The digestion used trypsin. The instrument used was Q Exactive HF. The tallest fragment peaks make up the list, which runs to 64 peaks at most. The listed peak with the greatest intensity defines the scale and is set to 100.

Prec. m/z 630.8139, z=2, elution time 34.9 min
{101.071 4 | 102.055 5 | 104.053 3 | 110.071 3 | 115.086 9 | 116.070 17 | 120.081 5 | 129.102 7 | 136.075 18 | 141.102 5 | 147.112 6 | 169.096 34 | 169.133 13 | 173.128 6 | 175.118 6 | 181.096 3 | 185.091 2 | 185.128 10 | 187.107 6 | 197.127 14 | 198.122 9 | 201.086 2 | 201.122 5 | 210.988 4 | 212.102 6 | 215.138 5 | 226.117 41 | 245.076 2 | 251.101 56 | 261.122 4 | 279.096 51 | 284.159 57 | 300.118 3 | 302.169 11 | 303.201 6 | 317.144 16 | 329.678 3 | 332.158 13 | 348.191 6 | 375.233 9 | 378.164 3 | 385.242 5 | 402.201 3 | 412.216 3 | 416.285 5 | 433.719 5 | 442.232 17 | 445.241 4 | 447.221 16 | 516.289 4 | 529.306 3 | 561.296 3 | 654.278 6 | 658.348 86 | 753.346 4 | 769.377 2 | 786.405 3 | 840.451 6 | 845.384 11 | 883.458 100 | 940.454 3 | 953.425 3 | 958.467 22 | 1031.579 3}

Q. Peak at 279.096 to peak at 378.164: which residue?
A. The spacing of 99.068 matches valine (V), whose residue mass is 99.068.

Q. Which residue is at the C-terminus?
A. Arginine (R)

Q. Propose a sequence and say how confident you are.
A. DYVPQPADVTR, very high

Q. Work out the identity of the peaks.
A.
m/z 101.071: Imm-Q
m/z 136.075: Imm-Y
m/z 141.102: int(PA-CO)
m/z 169.096: int(PA)
m/z 169.133: int(VP-CO)
m/z 173.128: int(VT-CO)
m/z 175.118: y1
m/z 197.127: int(VP)
m/z 198.122: int(PQ-CO)
m/z 201.122: int(VT)
m/z 226.117: int(PQ)
m/z 251.101: a2
m/z 279.096: b2
m/z 329.678: y6++
m/z 375.233: y3
m/z 378.164: b3
m/z 433.719: y8-NH3++
m/z 442.232: y8++
m/z 561.296: y5
m/z 658.348: y6
m/z 753.346: b7-H2O
m/z 769.377: y7-NH3
m/z 786.405: y7
m/z 883.458: y8